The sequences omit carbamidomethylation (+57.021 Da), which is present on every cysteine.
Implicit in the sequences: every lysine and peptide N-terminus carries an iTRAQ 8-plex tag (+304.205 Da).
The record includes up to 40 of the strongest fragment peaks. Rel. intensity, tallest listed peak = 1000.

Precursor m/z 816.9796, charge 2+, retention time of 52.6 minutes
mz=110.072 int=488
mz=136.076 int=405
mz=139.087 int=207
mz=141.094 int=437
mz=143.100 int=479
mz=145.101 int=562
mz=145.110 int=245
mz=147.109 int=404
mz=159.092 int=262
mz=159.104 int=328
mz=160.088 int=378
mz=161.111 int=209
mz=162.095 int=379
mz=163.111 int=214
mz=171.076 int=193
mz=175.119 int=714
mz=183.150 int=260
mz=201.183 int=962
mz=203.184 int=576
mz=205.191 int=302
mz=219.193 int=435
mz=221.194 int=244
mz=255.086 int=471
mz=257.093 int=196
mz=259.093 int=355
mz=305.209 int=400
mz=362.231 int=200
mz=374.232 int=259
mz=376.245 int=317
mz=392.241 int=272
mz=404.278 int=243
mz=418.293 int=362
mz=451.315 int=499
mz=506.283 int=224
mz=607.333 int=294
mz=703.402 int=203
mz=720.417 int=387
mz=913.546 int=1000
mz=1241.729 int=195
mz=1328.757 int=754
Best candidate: SNTLPISLQSIR (confidence 99%)
PTMs: only the fixed ones
Chemical formula: C64[13C]7H125N20[15N]O22
Precursor error: -4.1 ppm
Matched intensity: 29%
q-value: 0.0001
Measured neutral mass: 1631.945 Da
Fragment matches: [(175.119, "y1+"), (703.402, "y6+"), (913.546, "y8+"), (1241.729, "y11+"), (392.241, "b1+"), (506.283, "b2+"), (607.333, "b3+"), (720.417, "b4+"), (1328.757, "b10-NH3+"), (305.209, "whole tag")]

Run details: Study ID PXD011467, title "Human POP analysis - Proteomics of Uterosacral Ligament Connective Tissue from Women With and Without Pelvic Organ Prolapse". organism=Homo sapiens. Sample details: material: uterosacral ligament connective tissue. Cleaved with trypsin. Instrument of acquisition: Q Exactive.